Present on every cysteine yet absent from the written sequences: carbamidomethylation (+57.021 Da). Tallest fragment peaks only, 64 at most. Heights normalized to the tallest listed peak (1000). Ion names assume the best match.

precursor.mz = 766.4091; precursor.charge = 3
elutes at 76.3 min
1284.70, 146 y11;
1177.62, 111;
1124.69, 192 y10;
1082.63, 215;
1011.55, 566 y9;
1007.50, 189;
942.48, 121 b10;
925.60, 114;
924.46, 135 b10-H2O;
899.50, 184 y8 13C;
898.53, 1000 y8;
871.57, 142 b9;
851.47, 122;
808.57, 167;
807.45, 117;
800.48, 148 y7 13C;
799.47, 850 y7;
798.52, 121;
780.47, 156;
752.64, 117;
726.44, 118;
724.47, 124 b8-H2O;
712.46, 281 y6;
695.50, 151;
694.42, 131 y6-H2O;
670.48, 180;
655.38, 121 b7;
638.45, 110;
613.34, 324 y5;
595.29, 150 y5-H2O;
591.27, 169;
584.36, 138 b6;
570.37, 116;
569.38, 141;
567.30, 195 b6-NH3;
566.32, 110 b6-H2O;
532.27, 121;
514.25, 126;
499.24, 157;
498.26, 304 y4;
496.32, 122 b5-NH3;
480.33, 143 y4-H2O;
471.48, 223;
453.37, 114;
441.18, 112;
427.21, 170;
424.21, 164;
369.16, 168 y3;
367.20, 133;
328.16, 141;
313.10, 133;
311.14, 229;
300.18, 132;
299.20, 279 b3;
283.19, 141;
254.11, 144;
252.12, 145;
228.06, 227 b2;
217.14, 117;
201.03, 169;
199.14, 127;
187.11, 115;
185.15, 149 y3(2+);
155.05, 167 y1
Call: INALTAASEAACLIVSVDETIK(+8) - high
Elemental formula: C92[13C]6H169N23[15N]2O35S
Matched intensity: 55%
Bond coverage: 16 of 21
Protein: T-complex protein 1 subunit eta (CCT7, Q99832)
Protein's organism: Homo sapiens
Neutral mass: 2296.205 Da
Order not shown by the fragments: I1-N2, L4-A6, S8-E9, T20-I21

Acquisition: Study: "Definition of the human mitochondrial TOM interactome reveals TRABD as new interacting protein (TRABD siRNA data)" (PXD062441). The sample was prepared from Homo sapiens. The sample: strain: HEK293 Flp-In T-REx; material: whole cell lysate; medium: SILAC DMEM high glucose with 10% dialyzed FBS; time: 72 h after siRNA transfection; silac mix: TRABD siRNA versus non-targeting siRNA. Enzyme used for proteolysis: trypsin. How were the spectra acquired? On Orbitrap Ascend, using HCD. Fragment masses are of low resolution, good to about 0.5 m/z.